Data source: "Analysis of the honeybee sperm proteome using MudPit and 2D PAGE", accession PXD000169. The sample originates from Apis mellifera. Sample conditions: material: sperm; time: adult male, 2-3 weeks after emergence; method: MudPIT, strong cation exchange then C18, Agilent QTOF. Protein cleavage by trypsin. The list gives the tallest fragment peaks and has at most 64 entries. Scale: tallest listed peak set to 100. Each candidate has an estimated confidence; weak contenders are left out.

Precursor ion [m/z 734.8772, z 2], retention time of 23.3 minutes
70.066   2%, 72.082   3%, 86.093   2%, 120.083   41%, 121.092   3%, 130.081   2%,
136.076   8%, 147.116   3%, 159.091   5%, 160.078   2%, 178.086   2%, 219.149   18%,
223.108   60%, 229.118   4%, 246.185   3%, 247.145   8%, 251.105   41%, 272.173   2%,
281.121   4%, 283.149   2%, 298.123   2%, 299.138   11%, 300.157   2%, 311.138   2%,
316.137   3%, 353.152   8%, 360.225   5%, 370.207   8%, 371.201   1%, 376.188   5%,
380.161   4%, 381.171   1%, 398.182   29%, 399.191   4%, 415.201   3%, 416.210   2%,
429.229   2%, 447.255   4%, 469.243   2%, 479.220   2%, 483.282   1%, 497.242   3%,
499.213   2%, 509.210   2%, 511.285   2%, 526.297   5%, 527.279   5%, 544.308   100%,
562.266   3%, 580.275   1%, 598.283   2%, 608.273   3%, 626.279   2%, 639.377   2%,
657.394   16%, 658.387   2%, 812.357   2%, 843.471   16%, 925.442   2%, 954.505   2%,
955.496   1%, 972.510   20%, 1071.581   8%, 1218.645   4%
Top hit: SYFVEWIPSNVK (0.99)
PTMs: none
Formula: C71H101N15O19
Matched intensity: 84%
Backbone bonds with an ion: 10 of 11
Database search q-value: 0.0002
Protein: Tubulin beta chain (LOC410559, A0A7M7MTG4)
Residues: 361-372
Organism: Apis mellifera
Peptide ends: one end was not made by the enzyme
Stretches of unproven order: S1-Y2
Peak labels: y_1 +K = 147.12, y_2 +V = 246.19, y_3 +N = 360.23, y_4 +S = 447.26, y_5 +P = 544.31, y_6 +I = 657.39, y_7 +W = 843.47, y_8 +E = 972.51, y_9 +V = 1071.58, y_10 +F = 1218.65, b_2 +SY = 251.11, b_4 +FV = 497.24, b_5 +E = 626.28, b_6 +W = 812.36, b_7 +I = 925.44, y_5-H2O = 526.30, y_5-NH3 = 527.28, y_6-H2O = 639.38, y_8-H2O = 954.51, y_8-NH3 = 955.50, b_3-H2O = 380.16, b_4-H2O = 479.22, b_5-H2O = 608.27, a_2 = 223.11, a_4 = 469.24, a_5 = 598.28, internal FV-CO = 219.15, internal VE = 229.12, internal FV = 247.15, internal PSN-H2O = 281.12, internal YF-CO = 283.15, internal PSN = 299.14, internal YF = 311.14, internal FVE = 376.19, internal VEW = 415.20, internal FVEW = 562.27, immonium P = 70.07, immonium V = 72.08, immonium F = 120.08, immonium Y = 136.08, immonium W = 159.09, b_3-H2O isotope = 381.17, y_6 isotope = 658.39